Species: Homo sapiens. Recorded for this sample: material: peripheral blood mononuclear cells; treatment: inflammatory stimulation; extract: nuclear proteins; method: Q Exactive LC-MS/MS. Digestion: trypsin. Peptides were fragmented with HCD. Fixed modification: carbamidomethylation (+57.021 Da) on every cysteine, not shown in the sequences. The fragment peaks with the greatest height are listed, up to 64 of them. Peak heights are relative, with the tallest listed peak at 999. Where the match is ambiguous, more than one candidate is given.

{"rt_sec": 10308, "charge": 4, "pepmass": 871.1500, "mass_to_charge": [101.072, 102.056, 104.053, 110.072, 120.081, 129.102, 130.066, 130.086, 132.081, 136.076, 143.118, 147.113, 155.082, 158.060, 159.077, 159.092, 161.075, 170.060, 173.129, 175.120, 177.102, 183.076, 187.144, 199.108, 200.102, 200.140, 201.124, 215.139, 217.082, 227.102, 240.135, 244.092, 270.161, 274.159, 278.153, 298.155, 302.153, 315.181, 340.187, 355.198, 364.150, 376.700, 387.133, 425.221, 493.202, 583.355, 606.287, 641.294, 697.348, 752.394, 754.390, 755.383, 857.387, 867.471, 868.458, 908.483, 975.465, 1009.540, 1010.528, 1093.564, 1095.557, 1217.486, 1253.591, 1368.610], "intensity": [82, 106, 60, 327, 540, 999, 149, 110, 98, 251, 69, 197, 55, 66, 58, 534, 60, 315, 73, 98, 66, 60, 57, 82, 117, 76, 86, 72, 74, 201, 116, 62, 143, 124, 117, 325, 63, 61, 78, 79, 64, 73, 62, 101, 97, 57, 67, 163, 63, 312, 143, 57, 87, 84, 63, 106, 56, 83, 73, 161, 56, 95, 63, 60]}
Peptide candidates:
1. WKGFSEEHN(deam)TWEPEKNLDCPELISEFMK 65%
2. WKGFSEEHNTWEPEKNLDCPELISEFMK via the M+1 peak 15%
3. WKGFSEEHNTWEPEKN(deam)LDCPELISEFMK 5%
Protein match: Chromobox protein homolog 5 (CBX5, P45973)
Protein positions: 41-68
Protein's organism: Homo sapiens
Ions assigned for the first candidate: 102.056 -> imm(E) | 104.053 -> imm(M) | 110.072 -> imm(H) | 120.081 -> imm(F) | 129.102 -> y1-H2O | 130.086 -> y1-NH3 | 147.113 -> y1 | 159.092 -> imm(W) | 278.153 -> y2 | 298.155 -> b2-NH3 | 315.181 -> b2 | 340.187 -> internal PEL | 355.198 -> internal PEK | 364.150 -> internal FSE | 387.133 -> internal CPE | 425.221 -> y3 | 641.294 -> y5 | 697.348 -> internal PEKNLD | 754.390 -> y6 | 867.471 -> y7 | 975.465 -> y16++ | 1093.564 -> y9 | 1253.591 -> y10 | 1368.610 -> y11